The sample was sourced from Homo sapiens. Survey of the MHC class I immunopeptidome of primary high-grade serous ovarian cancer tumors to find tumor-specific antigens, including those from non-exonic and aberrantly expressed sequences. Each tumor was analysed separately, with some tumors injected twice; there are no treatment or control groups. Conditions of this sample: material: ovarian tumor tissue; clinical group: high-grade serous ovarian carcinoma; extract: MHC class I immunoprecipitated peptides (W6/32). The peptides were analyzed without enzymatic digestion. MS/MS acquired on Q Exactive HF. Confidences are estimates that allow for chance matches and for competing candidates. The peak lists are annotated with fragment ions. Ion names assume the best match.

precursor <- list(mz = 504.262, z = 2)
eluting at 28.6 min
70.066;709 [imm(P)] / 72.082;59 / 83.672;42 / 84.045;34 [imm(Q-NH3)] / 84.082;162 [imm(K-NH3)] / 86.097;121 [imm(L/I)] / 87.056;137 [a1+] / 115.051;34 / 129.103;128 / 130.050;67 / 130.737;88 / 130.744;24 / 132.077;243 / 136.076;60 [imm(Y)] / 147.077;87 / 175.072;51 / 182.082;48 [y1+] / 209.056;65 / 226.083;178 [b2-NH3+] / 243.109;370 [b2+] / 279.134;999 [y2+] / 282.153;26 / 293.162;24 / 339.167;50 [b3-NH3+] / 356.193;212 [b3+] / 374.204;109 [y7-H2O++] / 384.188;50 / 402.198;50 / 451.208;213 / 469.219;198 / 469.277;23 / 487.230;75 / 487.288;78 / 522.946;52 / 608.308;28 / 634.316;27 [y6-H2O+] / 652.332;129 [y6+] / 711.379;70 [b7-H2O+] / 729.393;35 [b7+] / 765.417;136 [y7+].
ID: NQIKSGTPY
Certainty: 0.99
Other possibilities: -
Formula: C44H70N12O15
Calculated mass: 1006.5084 Da
Intensity explained: 68%
Bonds covered: 4 of 8
Protein match: Serine/threonine-protein kinase greatwall (MASTL, Q96GX5)
Taxon: Homo sapiens
Observed mass: 1006.509 Da
Order not fixed by the main ion series: N1-Q2, K4-T7